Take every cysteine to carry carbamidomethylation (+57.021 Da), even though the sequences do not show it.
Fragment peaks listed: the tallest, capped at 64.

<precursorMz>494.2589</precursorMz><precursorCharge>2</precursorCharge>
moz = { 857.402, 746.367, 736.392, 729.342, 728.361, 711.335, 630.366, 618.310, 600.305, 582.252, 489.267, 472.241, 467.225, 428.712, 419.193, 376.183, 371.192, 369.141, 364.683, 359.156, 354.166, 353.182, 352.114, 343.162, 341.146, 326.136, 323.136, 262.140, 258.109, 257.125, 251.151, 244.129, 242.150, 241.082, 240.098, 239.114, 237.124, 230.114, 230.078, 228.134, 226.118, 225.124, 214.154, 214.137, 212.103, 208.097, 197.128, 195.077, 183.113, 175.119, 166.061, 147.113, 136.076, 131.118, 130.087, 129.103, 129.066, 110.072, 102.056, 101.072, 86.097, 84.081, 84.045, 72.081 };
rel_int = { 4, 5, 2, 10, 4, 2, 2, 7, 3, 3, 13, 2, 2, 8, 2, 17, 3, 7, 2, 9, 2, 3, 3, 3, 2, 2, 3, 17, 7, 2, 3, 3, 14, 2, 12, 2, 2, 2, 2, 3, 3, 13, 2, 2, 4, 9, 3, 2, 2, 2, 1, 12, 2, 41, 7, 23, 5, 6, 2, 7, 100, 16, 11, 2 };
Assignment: LQQELNDK (confidence 99%)
Theoretical neutral mass: 986.5033 Da; Share of listed intensity explained: 73%; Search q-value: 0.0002; Precursor neutral mass: 986.503 Da; Stretches of unproven order: L1-Q2
Fragment annotation:
Imm-E-H2O 84.045
Imm-K-NH3 84.081
Imm-L/I 86.097
Imm-Q 101.072
Imm-E 102.056
y1-H2O+ 129.103
y1-NH3+ 130.087
y1+ 147.113
a2+ 214.154
b2-NH3+ 225.124
internal LN 228.134
internal ND 230.078
internal QE-CO 230.114
internal QE-H2O 240.098
b2+ 242.150
y2-H2O+ 244.129
internal QQ 257.125
internal QE 258.109
y2+ 262.140
internal LND 343.162
b3-NH3+ 353.182
y3-NH3+ 359.156
y6-H2O++ 364.683
internal QEL 371.192
y3+ 376.183
y7-H2O++ 428.712
y4-NH3+ 472.241
y4+ 489.267
y5-H2O+ 600.305
y5+ 618.310
y6-H2O+ 728.361
y6-NH3+ 729.342
y6+ 746.367
y7-NH3+ 857.402

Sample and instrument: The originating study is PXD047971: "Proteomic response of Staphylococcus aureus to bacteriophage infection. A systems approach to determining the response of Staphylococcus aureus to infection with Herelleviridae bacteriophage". In terms of species, the sample is from Staphylococcus aureus. Peptides were generated by digestion with trypsin. These spectra were measured on Q Exactive HF.